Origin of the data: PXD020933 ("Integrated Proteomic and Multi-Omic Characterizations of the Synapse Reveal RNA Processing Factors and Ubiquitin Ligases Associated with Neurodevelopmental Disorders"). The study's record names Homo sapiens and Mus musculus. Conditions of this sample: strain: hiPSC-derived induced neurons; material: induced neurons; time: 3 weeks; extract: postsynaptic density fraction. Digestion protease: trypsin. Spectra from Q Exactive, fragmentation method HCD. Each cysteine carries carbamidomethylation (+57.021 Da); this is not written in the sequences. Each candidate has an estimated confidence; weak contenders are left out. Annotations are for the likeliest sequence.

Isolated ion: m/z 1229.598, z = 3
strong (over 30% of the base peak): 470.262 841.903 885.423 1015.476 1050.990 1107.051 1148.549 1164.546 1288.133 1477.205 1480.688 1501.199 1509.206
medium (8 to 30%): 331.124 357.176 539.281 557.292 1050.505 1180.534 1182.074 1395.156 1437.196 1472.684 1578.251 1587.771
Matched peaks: 841.903 [y(14)^2+] | 885.423 [y(15)^2+] | 1050.505 [y(18)^2+] | 1107.051 [y(19)^2+] | 1180.534 [y(20)^2+] | 1395.156 [y(24)^2+] | 1480.688 [y(26)^2+] | 1509.206 [y(27)^2+] | 470.262 [b(4)] | 557.292 [b(5)] | 1288.133 [b(24)^2+] | 1148.549 [y(20)-CH4SO^2+] | 1477.205 [y(27)-CH4SO^2+] | 539.281 [b(5)-H2O] | 331.124 [int. QDS] | 357.176 [int. LQD]
Putative peptide: LLQDSLGGNSQTIM[Oxidation]IACVSPSDRDFM[Oxidation]ETLNTLK
Reliability: very likely
Alternatives: none
Modifications: oxidation on M14 and oxidation on M26; Molecular formula: C154H256N42O56S3; Explained intensity: 64%; Bond coverage: 11 of 32; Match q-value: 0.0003; Order taken from the database: L1-D4, G8-N9, S10-I13, A16-V18, P20-D24, F25-K33